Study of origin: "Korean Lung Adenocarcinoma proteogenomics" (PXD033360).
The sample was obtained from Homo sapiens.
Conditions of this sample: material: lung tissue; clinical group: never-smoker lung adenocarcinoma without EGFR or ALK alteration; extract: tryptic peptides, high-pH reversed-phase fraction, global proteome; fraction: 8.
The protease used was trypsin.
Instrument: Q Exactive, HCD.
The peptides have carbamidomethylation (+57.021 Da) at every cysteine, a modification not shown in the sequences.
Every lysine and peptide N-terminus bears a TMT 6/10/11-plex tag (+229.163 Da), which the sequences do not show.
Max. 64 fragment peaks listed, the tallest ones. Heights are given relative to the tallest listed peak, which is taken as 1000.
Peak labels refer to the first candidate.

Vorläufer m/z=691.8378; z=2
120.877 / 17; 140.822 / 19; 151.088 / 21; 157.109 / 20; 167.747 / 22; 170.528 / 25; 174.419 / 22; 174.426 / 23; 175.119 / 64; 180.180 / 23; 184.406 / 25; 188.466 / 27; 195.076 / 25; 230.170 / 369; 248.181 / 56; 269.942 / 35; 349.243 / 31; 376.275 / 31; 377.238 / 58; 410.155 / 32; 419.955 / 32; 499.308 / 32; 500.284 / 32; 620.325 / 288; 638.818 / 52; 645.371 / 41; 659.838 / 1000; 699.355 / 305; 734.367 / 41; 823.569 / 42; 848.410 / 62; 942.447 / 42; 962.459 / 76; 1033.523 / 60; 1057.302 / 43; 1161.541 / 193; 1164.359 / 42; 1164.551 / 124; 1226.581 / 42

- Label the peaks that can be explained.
  175.119 y1
377.238 b1
620.325 b3
734.367 b5
848.410 b6
962.459 b7
157.109 y1-H2O
699.355 y7-CH4SO
349.243 a1
659.838 prec-CH4SO(2+)
230.170 tag ion

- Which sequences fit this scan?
  1. FQDGGNNVM[+15.9949]R (very strong)

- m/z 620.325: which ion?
  m/z 620.325 is identified as b3, representing the first 3 residues (FQD), charge 1+.